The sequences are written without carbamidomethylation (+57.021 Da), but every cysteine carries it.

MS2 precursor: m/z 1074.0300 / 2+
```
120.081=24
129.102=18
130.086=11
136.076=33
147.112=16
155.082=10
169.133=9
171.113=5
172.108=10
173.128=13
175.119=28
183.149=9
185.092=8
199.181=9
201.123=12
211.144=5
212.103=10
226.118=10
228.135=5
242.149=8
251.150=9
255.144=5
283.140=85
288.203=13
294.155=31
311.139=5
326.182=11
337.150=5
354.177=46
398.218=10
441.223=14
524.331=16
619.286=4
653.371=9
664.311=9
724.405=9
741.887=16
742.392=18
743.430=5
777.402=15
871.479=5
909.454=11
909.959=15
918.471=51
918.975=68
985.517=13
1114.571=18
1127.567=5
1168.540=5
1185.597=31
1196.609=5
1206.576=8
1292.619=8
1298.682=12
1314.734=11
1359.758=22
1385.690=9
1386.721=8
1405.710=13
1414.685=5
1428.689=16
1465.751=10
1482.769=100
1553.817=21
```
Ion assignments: 1482.769: y13, 283.140: a2, 918.975: y17++ iso1, 918.471: y17++, 354.177: internal-PGQA, 136.076: imm Y, 1185.597: y10, 175.119: y1, 120.081: imm F, 1553.817: y14, 742.392: y13++ iso1, 1114.571: y9, 524.331: y4, 741.887: y13++, 909.959: y17-NH3++, 777.402: y14++, 288.203: y2, 173.128: internal-SL-CO, 985.517: y8, 1298.682: y11, 201.123: internal-SL, 909.454: y17-H2O++, 155.082: internal-PG, 1465.751: y13-NH3, 664.311: b6, 724.405: y6, 653.371: y5, 185.092: internal-PS, 871.479: y7, 311.139: b2
ID: FYPGQAPSLAENFAEHVLR picked at isotope +1 (very likely, 90%)
Modified residues: none
Theoretical neutral mass: 2145.0643 Da
Matched intensity: 68%
Bond coverage: 13 of 18
Protein: Mitochondrial chaperone BCS1 (BCS1L, Q9Y276)
Stretches of unproven order: F1-Y2, P3-Q5, P7-S8, H16-V17

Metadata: The specimen is from Homo sapiens. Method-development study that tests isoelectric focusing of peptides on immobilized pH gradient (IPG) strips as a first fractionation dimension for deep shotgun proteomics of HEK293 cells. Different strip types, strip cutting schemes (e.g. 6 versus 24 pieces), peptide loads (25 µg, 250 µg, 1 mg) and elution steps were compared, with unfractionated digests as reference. The sample: run type: fraction series; strain: HEK293; material: cells; dose: 250 µg peptide; fraction: 04. The proteins had been digested by trypsin. Dissociation method: HCD.